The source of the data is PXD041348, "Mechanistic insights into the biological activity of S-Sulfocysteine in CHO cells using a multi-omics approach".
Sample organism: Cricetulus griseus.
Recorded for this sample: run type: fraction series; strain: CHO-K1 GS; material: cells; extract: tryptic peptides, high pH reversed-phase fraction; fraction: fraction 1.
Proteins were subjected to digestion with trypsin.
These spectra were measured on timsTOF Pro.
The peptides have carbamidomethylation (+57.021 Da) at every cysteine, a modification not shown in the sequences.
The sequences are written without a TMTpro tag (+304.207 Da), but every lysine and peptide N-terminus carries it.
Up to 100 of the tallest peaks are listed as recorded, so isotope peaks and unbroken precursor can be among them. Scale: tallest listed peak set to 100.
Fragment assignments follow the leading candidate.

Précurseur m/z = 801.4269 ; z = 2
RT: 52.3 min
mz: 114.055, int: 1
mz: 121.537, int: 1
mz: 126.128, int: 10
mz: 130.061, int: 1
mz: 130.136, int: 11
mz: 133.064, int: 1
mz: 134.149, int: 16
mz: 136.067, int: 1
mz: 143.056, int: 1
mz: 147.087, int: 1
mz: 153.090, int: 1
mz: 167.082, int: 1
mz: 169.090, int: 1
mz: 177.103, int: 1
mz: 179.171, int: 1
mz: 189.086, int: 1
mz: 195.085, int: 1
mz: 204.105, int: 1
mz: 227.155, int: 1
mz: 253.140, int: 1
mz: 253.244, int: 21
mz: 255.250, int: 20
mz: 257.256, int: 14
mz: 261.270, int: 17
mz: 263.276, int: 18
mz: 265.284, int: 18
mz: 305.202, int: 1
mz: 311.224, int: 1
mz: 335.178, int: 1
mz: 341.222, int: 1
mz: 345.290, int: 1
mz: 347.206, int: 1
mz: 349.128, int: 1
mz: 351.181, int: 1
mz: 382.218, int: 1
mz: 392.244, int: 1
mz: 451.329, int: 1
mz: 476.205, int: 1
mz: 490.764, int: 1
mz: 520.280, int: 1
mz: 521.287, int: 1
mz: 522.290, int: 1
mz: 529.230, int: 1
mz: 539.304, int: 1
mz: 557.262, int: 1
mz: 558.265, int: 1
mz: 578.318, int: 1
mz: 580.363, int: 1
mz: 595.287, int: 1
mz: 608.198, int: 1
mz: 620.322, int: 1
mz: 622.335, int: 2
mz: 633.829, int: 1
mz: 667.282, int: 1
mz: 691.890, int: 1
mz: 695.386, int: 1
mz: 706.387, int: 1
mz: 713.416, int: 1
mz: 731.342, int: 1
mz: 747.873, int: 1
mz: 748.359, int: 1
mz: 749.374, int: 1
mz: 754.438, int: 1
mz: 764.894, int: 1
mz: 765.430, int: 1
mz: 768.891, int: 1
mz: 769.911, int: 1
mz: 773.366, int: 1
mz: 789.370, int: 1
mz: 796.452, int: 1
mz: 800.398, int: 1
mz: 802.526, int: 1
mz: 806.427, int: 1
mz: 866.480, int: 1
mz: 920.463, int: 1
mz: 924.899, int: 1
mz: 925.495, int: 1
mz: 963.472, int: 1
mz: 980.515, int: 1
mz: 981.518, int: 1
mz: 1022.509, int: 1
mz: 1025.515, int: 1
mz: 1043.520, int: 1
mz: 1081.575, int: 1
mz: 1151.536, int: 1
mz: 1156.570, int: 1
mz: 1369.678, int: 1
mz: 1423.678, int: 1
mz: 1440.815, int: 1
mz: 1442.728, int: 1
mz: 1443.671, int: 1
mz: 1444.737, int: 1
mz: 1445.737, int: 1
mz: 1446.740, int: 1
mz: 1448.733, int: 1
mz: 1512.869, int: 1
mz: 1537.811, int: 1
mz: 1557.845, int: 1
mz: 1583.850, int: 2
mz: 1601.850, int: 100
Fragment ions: 1601.850 parent | 134.149 reporter | 130.136 reporter | 126.128 reporter | 622.335 b3 | 580.363 y2 | 521.287 b2 | 980.515 y6 | 981.518 y6 iso1 | 695.386 y3 | 1081.575 y7 | 392.244 b1 | 490.764 y6++ | 1022.509 b7 | 806.427 b5 | 796.452 y4 | 1151.536 b8 | 522.290 b2 iso1
Leading candidate: SETPSTDEK 65% / something else 35%
Observed mass: 1600.839 Da